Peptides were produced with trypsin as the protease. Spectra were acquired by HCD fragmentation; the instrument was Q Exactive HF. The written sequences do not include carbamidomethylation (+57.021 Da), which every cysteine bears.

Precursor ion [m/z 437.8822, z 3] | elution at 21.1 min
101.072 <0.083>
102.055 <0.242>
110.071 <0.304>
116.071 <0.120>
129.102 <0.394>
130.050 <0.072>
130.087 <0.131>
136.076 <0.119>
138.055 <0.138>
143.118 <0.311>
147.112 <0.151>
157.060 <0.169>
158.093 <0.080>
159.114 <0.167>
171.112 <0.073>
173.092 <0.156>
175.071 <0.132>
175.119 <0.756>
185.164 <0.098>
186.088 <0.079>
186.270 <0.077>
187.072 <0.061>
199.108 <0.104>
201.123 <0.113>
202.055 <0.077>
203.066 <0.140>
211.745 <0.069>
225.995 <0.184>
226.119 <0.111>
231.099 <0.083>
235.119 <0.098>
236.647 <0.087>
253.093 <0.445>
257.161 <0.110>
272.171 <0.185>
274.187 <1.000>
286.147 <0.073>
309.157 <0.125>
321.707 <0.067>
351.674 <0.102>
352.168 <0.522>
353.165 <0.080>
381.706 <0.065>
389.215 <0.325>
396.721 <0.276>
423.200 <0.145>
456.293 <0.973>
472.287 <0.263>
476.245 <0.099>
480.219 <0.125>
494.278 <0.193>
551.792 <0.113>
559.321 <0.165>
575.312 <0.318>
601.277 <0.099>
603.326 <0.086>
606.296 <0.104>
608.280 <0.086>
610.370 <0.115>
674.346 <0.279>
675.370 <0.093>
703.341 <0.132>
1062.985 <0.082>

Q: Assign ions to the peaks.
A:
y1+: 175.119
y2+: 274.187
y3+: 389.215
y5+: 575.312
b2+: 253.093
b4+: 423.200
b5+: 480.219
b6+: 608.280
y1-NH3+: 158.093
y2-NH3+: 257.161
immonium Q: 101.072
immonium E: 102.055
immonium H: 110.071

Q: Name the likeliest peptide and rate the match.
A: DHVAGQESVDVR 99%

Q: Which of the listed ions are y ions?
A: y1, y2, y3 and y5.

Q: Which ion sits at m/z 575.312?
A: Peak at m/z 575.312, assigned y5+: the last 5 residues (SVDVR), charge 1+.

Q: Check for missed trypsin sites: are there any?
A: Zero missed sites.

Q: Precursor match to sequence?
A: Expected m/z 437.8811; deviation +2.5 ppm.